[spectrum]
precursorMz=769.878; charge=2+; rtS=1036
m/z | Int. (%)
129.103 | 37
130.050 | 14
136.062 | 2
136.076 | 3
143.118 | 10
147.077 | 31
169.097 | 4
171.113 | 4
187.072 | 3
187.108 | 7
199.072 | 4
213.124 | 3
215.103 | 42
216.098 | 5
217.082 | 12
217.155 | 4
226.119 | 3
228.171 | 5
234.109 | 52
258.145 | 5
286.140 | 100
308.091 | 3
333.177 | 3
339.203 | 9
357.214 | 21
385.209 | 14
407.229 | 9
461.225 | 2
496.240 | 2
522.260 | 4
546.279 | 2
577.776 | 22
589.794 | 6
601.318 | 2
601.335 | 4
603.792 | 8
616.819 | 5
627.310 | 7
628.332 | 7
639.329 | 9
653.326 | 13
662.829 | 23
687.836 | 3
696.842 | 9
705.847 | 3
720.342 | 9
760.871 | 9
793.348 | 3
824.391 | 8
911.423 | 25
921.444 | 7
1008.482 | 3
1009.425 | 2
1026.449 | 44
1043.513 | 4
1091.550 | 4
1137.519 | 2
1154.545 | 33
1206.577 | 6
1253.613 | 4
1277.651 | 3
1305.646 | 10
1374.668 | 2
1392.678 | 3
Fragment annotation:
  147.077 y1
  234.109 y2
  333.177 y3
  496.240 y4
  824.391 y7
  911.423 y8
  1026.449 y9
  1154.545 y10
  577.776 y10++
  1253.613 y11
  627.310 y11++
  662.829 y12++
  720.342 y13++
  215.103 b2
  286.140 b3
  385.209 b4
  628.332 b6
  1043.513 b10
  522.260 b10++
  1206.577 b11
  603.792 b11++
  1305.646 b12
  653.326 b12++
  1392.678 b13
  696.842 b13++
  130.050 y1-NH3
  216.098 y2-H2O
  217.082 y2-NH3
  1009.425 y9-NH3
  1137.519 y10-NH3
  1374.668 b13-H2O
  687.836 b13-H2O++
  187.108 a2
  258.145 a3
  357.214 a4
  1277.651 a12
  760.871 precursor-H2O++
  143.118 internal AV-CO
  171.113 internal AV
  187.072 internal DA
  228.171 internal VK
  136.076 immonium Y
Peptide call: VDAVKDSGRDYVSQ (secure, 99%)
Modifications: none; Molecular formula: C64H103N19O25; Share of listed intensity explained: 82%; Bonds covered: 11 of 13

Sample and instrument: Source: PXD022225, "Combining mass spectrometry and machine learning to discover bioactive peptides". Sampled organism(s): Mus musculus. The spectra come from peptides that were not subjected to protease digestion. MS2 fragmentation method: HCD.